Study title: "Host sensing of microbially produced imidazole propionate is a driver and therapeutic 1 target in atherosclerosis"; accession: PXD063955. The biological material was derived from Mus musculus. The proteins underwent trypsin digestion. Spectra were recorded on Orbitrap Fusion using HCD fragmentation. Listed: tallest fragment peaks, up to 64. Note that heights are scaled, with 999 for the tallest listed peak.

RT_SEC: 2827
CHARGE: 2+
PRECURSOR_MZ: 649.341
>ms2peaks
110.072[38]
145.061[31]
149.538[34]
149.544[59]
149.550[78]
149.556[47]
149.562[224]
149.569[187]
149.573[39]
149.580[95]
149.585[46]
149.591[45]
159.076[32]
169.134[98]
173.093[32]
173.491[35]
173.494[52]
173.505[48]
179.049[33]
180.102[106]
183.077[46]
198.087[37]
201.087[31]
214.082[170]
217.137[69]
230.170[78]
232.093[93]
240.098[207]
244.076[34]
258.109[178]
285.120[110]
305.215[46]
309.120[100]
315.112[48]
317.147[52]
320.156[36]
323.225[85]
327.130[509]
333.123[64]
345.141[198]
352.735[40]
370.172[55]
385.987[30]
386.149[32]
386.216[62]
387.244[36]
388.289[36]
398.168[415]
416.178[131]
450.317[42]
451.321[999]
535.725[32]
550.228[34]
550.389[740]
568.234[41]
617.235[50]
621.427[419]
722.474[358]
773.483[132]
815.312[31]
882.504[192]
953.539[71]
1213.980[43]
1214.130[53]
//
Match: (ac)-ASGSAC(cam)TAVK(tmtpro) - 0.99
PTMs: acetylation on the N-terminus, carbamidomethylation on C6 and a TMTpro tag on K10 | Share of listed intensity explained: 66% | Protein match: S-methyl-5'-thioadenosine phosphorylase (Mtap, Q9CQ65) | Protein positions: 2-11 | Order not fixed by the main ion series: A1-S2
Fragment matches:
ion	m/z
y1	451.321
y2	550.389
b4-H2O	327.130
y3	621.427
b5-H2O	398.168
y4	722.474
b3-H2O	240.098
b4	345.141
y5	882.504
b3	258.109
internal-SGS-H2O	214.082
b5	416.178
internal-SGS	232.093
y6	953.539
internal-AC(cam)T	333.123
a4	317.147
internal-AC(cam)T-H2O	315.112
cleaved tag	305.215
b2-H2O	183.077
internal-SA	159.076
a2	173.093
b2	201.087
internal-SG	145.061